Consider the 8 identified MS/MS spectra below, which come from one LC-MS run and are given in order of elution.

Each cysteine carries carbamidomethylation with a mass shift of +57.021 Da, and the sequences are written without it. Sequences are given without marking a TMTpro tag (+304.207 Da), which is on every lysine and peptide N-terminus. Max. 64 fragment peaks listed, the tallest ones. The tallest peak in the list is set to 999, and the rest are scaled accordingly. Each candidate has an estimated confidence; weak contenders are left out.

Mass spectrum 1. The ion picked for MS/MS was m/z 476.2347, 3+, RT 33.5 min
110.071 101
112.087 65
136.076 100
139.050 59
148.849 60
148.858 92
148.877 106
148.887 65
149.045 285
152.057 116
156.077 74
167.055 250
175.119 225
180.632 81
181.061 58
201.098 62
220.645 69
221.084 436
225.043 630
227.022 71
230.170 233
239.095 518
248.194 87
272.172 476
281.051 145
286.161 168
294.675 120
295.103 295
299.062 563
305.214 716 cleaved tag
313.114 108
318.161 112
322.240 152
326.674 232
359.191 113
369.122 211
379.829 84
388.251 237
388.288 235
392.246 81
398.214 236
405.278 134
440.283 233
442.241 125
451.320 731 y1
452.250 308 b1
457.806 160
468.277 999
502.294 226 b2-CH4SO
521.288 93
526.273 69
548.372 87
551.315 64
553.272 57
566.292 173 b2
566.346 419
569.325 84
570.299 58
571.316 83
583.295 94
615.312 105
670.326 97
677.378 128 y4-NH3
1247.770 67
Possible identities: {"M[+15.9949]NS[+79.9663]GGEK": "probable, 90%"}

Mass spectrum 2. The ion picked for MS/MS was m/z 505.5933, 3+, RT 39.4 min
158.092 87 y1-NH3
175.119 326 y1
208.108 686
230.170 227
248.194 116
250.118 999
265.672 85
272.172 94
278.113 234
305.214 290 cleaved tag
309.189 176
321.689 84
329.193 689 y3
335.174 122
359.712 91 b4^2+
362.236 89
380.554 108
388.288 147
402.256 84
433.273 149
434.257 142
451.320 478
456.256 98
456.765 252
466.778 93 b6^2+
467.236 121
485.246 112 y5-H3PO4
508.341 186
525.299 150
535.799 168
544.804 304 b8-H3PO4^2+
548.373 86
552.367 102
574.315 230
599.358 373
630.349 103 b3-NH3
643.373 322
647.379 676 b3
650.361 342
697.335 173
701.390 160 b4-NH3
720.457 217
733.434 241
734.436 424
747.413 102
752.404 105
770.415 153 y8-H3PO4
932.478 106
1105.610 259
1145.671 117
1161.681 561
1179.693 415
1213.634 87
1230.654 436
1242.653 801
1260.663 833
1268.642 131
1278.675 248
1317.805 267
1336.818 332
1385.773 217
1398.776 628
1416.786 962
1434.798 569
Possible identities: {"RADALTSS[+79.9663]PGR": "probable, 85%", "RADALTS[+79.9663]SPGR": "outside chance, 15%"}
These differ only in where the modification sits.

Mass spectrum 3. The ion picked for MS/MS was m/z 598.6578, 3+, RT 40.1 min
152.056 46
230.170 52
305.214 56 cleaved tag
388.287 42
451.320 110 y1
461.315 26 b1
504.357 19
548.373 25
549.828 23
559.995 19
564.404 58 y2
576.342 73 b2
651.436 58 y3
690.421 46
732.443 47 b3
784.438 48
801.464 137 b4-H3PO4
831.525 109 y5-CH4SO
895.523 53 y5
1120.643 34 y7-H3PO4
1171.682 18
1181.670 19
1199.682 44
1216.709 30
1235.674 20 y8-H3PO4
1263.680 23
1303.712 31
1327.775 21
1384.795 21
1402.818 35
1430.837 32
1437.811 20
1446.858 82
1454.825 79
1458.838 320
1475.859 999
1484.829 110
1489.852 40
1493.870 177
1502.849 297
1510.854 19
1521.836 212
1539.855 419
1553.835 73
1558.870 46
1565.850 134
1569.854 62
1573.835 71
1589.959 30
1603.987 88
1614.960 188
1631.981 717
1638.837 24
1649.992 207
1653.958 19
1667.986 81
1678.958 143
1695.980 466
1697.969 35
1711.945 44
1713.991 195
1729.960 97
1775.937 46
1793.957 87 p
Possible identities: {"RDRS[+79.9663]PM[+15.9949]SLK": "probable, 90%"}

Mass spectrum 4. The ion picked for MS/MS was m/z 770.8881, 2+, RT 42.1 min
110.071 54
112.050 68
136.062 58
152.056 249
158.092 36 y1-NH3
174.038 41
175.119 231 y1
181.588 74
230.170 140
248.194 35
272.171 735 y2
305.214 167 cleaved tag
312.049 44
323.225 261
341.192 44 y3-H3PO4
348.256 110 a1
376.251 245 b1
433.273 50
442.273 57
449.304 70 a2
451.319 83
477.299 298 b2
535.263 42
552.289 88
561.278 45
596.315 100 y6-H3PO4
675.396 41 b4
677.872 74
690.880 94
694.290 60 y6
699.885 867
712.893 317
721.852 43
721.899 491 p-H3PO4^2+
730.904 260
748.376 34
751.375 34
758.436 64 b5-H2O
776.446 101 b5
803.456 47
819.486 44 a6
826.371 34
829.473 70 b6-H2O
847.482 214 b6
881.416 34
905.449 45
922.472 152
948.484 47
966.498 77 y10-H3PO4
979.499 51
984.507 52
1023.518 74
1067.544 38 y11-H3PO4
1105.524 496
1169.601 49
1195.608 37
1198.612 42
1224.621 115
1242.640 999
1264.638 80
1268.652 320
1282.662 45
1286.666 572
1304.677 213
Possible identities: {"ATPTTAPGTS[+79.9663]PR": "secure, 98%"}

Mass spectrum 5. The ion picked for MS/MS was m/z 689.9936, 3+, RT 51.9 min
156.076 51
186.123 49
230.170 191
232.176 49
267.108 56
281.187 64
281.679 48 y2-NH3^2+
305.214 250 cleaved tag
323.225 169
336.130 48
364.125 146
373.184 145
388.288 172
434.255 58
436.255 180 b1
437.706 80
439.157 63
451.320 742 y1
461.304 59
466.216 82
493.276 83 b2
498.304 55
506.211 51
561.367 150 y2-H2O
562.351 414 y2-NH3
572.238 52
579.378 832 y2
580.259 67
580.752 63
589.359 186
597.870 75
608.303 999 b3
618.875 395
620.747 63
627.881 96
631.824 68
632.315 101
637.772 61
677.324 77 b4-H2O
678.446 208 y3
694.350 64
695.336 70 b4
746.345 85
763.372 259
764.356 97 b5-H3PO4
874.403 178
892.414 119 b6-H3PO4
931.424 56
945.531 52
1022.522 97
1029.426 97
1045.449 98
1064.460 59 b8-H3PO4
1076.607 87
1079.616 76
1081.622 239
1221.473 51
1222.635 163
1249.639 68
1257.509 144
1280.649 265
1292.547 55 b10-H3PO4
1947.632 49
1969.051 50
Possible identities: {"MGDSS[+79.9663]QGDNNVQK": "probable, 95%"}

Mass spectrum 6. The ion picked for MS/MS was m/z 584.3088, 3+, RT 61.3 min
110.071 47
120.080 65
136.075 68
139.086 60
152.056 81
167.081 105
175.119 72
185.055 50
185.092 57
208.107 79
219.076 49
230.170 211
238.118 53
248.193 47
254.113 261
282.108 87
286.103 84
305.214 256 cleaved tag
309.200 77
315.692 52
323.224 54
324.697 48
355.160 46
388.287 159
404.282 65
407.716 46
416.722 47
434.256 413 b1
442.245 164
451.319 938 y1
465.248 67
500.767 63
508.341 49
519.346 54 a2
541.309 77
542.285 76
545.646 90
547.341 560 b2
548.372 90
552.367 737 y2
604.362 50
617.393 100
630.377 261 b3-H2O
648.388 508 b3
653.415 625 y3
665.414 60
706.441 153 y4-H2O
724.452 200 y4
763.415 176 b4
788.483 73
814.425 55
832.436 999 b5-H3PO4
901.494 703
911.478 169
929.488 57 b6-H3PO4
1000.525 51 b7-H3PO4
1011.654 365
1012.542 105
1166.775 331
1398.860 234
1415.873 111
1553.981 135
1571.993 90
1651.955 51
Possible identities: {"ELTDS[+79.9663]PATTK": "secure, 99%"}

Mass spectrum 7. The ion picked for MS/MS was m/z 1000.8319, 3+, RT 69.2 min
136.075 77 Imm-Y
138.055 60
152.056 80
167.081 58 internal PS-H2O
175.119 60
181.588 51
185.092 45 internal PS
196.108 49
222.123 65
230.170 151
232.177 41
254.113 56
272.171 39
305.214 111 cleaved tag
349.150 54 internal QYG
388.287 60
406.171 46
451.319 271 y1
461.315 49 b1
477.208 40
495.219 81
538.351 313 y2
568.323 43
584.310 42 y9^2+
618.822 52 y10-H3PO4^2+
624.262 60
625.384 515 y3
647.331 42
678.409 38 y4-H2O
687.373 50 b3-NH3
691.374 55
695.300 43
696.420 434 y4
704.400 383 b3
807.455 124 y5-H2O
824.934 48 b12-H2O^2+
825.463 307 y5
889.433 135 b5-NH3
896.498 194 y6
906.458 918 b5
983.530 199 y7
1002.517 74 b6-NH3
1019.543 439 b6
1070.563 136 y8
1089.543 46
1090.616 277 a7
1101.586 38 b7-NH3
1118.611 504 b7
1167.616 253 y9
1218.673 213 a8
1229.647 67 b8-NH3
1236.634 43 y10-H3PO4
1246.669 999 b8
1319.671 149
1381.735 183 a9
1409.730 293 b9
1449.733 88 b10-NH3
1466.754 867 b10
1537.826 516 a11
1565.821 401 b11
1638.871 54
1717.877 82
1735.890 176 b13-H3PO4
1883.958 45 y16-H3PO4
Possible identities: {"RQDSDLVQYGVTS[+79.9663]PSSAEASSK": "probable, 90%", "RQDSDLVQYGVT[+79.9663]SPSSAEASSK": "outside chance, 5%"}
These differ only in where the modification sits.

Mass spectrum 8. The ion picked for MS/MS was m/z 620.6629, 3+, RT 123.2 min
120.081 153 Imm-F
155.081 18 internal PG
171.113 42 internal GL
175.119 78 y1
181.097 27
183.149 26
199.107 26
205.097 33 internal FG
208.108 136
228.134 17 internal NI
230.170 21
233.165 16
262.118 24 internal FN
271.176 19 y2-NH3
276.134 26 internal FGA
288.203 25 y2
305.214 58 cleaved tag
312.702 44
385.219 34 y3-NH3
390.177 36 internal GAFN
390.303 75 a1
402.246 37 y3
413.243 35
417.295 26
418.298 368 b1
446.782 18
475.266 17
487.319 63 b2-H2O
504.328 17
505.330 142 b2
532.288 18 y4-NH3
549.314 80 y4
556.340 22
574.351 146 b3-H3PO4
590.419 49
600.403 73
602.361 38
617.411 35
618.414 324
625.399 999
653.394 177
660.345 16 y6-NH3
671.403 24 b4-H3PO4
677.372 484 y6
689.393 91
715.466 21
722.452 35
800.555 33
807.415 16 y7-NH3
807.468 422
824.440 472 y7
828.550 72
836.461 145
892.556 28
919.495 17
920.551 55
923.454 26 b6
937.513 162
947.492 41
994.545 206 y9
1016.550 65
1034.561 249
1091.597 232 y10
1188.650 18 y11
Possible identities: {"LSS[+79.9663]PPGLFGAFNIR": "secure, 99%"}
Looks chimeric with: ISLPLPTFSSLNLR (3+), giving 602.361 y5; 618.414 b3; 689.393 y6; 715.466 b4; 828.550 b5; 836.461 y7; 937.513 y8; 1034.561 y9

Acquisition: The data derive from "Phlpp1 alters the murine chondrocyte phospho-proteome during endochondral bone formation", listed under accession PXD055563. This sample is of Mus musculus origin. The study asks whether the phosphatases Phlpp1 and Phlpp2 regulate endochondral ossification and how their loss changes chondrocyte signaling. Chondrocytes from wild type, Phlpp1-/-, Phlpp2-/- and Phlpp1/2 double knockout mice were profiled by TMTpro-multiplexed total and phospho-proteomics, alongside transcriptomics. Experimental condition: material: chondrocytes; extract: phosphopeptide enriched (Fe-NTA); fraction: 03. The digestion used trypsin. The instrument was Orbitrap Fusion Lumos.